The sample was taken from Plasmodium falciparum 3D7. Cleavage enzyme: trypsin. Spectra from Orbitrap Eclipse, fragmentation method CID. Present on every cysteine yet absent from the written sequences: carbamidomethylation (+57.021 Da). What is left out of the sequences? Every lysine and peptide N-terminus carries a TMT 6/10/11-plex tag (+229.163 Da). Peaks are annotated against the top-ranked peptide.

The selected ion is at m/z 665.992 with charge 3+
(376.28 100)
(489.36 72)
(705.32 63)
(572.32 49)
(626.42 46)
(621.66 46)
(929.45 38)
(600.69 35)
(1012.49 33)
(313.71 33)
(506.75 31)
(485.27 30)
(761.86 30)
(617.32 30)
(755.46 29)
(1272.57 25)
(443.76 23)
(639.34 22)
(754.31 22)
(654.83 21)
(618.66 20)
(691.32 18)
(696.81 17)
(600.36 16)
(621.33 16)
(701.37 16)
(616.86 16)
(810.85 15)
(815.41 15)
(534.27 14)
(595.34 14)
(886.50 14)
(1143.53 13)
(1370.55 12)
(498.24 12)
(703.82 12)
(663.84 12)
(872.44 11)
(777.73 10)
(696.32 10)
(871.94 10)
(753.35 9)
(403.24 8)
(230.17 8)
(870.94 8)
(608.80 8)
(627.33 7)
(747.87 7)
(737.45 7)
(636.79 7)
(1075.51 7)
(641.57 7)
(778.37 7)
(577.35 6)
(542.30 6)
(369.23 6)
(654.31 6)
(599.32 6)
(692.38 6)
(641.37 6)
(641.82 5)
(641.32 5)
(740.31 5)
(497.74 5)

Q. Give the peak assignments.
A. 376.28: y1 +K | 489.36: y2 +I | 626.42: y3 +H | 313.71: y3^2 | 755.46: y4 +E | 886.50: y5 +M | 443.76: y5^2 | 572.32: b3 +IND | 701.37: b4 +E | 815.41: b5 +N | 929.45: b6 +N | 1370.55: b9 +T[Phospho]ME | 754.31: b10^2 +H | 810.85: b11^2 +I | 737.45: y4-H2O | 369.23: y4-H2O^2 | 485.27: y6-H3PO4^2 | 542.30: y7-H3PO4^2 | 599.32: y8-H3PO4^2 | 663.84: y9-H3PO4^2 | 703.82: y9-H2O^2 | 778.37: y11-H3PO4^2 | 1012.49: b7-H3PO4 | 1143.53: b8-H3PO4 | 1272.57: b9-H3PO4 | 705.32: b10-H3PO4^2 | 761.86: b11-H3PO4^2 | 230.17: whole tag

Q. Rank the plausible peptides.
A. INDENNT[Phospho]MEHIK
Estimated probability: 99%